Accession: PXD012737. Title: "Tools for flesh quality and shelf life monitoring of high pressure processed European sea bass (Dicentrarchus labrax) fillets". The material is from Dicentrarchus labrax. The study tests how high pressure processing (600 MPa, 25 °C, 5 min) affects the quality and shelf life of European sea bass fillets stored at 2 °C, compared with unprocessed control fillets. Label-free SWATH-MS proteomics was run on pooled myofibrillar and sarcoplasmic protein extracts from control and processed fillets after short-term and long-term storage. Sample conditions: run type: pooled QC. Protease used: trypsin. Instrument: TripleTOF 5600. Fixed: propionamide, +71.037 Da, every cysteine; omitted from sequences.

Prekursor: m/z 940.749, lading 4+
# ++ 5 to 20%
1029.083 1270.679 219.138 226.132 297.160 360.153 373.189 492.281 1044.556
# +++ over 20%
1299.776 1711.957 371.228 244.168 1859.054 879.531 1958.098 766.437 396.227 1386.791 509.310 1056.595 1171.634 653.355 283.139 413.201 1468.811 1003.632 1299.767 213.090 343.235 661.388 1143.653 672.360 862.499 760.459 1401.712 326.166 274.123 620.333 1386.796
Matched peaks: 244.168 [y2 +PK]; 343.235 [y3 +V]; 1003.632 [y9]; 1299.776 [y12 +PQA]; 1386.796 [y13 +S]; 1711.957 [y16 +PDI]; 1859.054 [y17 +F]; 1958.098 [y18 +V]; 1029.083 [y19 2+ +V]; 371.228 [b3 +KEI]; 653.355 [b6 +PAN]; 766.437 [b7 +L]; 879.531 [b8 +I]; 1171.634 [b10 +YE]; 1401.712 [b12 +DD]; 226.132 [b4-NH3 2+]; 862.499 [b8-NH3]; 274.123 [CV internal]; 283.139 [PAN internal]; 360.153 [FPD internal]; 373.189 [CVV internal]; 396.227 [IPAN internal]; 413.201 [PDIS internal]; 509.310 [PANLI internal]
Putative peptide: KEIPANLIYEDDQCVVFPDISPQAPTHLLVVPK 90%
Modified residues: only the fixed ones | Calculated monoisotopic mass: 3758.9593 Da | Cleavages seen: 15 of 32 | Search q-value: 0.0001 | From protein: HIT domain-containing protein (hint1, A0A8P4KAX2) | Measured neutral mass: 3758.967 Da